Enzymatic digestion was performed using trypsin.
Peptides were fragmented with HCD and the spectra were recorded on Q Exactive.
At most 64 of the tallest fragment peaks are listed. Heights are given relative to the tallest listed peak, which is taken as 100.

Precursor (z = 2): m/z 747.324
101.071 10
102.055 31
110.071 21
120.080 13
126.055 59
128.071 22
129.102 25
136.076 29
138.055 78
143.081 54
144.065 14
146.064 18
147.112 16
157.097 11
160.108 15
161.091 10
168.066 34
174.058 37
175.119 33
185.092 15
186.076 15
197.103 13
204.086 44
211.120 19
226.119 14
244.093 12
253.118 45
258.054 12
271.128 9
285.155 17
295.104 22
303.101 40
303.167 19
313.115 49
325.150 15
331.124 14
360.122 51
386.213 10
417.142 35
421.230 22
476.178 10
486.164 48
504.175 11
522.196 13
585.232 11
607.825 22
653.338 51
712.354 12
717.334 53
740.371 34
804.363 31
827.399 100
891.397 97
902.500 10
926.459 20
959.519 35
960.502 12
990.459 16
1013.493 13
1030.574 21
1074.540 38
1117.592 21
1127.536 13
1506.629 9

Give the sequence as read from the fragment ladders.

Precursor m/z 747.324 at 2+ works out to 1492.633 Da neutral mass.

y ions: C-terminus first, starting mass water plus a proton (19.018):
y1 175.119: +156.101 = R
y(n) 386.213: +211.094 = a mass that would fit N + P
y(n) 717.334: +331.121 = a stretch that the mass alone does not identify
y(n) 804.363: +87.029 = S
y(n) 891.397: +87.034 = S
y(n) 990.459: +99.062 = V
Between the last y ion and the whole peptide (MH+): 503.18 = a stretch that the mass alone does not identify

The b series is read from the N-terminus and starts from a proton (1.007):
b1 174.058: +173.051 = M with the terminal +42.01
b2 303.101: +129.043 = E
b3 360.122: +57.021 = G
b4 417.142: +57.020 = G
b5 504.175: +87.033 = S

Combined: (+42.01)-MEGGSVSS(331.121 Da)(211.094 Da)R. These steps give only the mass of each gap.

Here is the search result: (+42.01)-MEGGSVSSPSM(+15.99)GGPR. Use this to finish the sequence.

331.121 = PSM(+15.99) (calculated 331.120)
211.094 = GGP (calculated 211.096)
Whole peptide: calculated 1492.629 Da, measured 1492.633.

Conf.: 99%
Identified fragments:
827.399: y9-CH4SO
891.397: y9
717.334: y7
360.122: b3
653.338: y7-CH4SO
486.164: b5-H2O
303.101: b2
174.058: b1
417.142: b4
740.371: y8-CH4SO
175.119: y1
804.363: y8
102.055: imm(E)
146.064: a1
990.459: y10
331.124: int(EGGS)
1013.493: y11-CH4SO
1127.536: y13-CH4SO
244.093: int(EGG)
585.232: b6-H2O
504.175: b5
476.178: a5
386.213: y4